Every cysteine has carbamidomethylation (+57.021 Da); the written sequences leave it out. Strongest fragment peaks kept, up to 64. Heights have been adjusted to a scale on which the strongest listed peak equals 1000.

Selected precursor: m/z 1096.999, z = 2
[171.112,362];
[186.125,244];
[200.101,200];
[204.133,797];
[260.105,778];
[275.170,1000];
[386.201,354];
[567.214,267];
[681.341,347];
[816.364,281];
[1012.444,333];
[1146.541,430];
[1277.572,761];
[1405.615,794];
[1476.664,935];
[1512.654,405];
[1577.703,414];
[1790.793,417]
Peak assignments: no assignments
Assignment: unassigned
Precursor neutral mass: 2191.983 Da

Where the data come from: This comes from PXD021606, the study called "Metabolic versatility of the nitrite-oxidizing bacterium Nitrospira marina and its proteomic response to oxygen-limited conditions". Sample species: Nitrospira marina Nb-295. Sample details: strain: Nb-295; material: cells. Digestion was done with trypsin. The spectra were recorded on Q Exactive.